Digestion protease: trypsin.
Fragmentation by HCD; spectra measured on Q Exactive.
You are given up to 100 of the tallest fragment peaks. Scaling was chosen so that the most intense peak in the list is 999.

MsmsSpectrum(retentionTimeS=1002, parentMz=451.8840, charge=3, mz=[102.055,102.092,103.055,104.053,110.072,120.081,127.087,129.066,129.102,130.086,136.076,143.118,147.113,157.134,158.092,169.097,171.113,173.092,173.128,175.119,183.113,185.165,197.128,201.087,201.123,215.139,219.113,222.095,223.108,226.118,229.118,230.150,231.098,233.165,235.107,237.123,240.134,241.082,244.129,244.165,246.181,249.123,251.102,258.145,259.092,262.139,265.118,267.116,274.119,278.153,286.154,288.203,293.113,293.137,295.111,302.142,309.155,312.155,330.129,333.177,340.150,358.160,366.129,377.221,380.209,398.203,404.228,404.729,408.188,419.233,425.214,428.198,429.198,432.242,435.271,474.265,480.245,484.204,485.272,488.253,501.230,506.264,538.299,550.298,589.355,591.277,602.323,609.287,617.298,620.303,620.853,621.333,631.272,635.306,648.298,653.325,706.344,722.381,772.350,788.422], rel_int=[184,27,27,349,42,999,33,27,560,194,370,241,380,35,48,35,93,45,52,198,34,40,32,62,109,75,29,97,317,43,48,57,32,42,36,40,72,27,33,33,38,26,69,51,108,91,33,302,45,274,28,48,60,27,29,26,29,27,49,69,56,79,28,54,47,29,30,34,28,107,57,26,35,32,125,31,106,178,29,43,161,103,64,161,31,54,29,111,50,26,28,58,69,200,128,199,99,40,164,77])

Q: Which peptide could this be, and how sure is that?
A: KEENFAEEVMK
Confidence: 99%

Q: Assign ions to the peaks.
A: 102.055 -> imm. E; 104.053 -> imm. M; 120.081 -> imm. F; 129.102 -> y1-H2O; 130.086 -> y1-NH3; 147.113 -> y1; 230.150 -> a2; 240.134 -> b2-H2O; 258.145 -> b2; 278.153 -> y2; 309.155 -> y5-H2O^2; 330.129 -> AEE internal; 340.150 -> EEV-H2O internal; 358.160 -> EEV internal; 377.221 -> y3; 429.198 -> AEEV internal; 484.204 -> b4-NH3; 488.253 -> y4-H2O; 501.230 -> b4; 506.264 -> y4; 617.298 -> y5-H2O; 620.303 -> a5; 631.272 -> b5-NH3; 635.306 -> y5; 648.298 -> b5; 706.344 -> y6

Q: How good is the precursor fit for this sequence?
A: Theory gives m/z 451.8833; the error is then +1.4 ppm.

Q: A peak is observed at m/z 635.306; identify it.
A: m/z 635.306, ion y5, the last 5 residues (EEVMK), charge 1+.